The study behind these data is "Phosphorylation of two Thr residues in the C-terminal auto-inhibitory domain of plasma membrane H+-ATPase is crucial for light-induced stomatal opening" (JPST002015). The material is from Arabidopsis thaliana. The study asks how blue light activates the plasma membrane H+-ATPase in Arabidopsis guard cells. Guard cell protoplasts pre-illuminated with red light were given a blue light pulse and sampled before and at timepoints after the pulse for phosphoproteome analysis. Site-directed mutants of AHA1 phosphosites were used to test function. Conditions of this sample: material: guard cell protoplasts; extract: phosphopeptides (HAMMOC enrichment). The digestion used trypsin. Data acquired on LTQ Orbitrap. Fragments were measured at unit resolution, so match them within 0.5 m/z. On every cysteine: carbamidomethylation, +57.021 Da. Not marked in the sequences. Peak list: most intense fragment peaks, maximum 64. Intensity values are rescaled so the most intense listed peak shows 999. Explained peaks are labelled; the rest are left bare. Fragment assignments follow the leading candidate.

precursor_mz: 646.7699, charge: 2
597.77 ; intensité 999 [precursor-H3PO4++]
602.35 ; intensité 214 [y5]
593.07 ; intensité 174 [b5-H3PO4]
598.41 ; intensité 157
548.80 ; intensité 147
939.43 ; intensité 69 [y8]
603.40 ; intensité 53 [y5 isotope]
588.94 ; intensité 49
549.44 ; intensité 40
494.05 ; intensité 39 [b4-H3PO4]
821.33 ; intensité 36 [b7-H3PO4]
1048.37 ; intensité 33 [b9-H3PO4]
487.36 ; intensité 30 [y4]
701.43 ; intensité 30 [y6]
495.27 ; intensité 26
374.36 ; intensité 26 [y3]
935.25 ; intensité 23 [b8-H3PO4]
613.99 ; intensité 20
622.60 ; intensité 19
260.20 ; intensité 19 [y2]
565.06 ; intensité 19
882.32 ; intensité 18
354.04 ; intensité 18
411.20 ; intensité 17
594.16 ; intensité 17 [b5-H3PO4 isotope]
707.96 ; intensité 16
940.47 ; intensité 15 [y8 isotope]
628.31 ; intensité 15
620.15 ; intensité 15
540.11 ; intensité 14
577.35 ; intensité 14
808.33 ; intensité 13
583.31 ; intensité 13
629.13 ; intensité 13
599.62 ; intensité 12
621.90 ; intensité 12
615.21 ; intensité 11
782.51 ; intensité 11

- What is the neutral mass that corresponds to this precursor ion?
  Result 1291.525 Da; calc: (m/z − 1.00728) × 2.

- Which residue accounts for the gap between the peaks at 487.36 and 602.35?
  The gap comes to 114.99. The residue that fits is aspartate (D), residue mass 115.03.

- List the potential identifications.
  - S[+79.9663]WGT[+79.9663]VDLNLK [99%]